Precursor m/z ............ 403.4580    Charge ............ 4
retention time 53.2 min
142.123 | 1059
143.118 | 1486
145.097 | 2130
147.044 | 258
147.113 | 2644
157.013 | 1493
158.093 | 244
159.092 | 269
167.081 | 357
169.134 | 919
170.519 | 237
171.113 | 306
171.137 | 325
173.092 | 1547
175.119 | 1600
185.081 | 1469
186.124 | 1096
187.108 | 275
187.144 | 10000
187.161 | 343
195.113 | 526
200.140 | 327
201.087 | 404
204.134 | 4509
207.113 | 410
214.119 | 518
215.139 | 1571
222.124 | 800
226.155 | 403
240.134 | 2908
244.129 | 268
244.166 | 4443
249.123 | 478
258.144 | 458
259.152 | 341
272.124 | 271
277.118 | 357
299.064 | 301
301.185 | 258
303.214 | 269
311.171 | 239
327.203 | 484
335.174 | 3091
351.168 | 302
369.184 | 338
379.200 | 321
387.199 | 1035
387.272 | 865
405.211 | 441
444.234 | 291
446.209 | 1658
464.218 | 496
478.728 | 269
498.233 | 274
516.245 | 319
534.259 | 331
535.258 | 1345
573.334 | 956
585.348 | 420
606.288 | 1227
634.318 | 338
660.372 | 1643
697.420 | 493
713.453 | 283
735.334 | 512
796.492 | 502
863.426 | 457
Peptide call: TIEKFEKEAAEMGK
Estimated confidence: very high
Backbone bonds with an ion: 10 of 13; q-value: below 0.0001
Annotation: 187.144: a2; 204.134: y2; 335.174: y3; 240.134: int(EK-H2O); 147.113: y1; 446.209: y4-H2O; 215.139: b2; 173.092: int(EA-CO); 535.258: y5; 606.288: y6; 186.124: y2-H2O; 387.199: int(EKF-H2O); 735.334: y7; 464.218: y4; 249.123: int(FE-CO); 258.144: int(EK); 863.426: y8; 405.211: int(EKF); 201.087: int(EA); 277.118: int(FE); 634.318: y11(2+); 534.259: int(EKFE); 187.108: y2-NH3; 272.124: int(EAA)

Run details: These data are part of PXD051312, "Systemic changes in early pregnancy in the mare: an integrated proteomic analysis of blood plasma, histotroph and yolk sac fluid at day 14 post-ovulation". The sample originates from Equus caballus. Protease used: trypsin. Fragmentation used: HCD.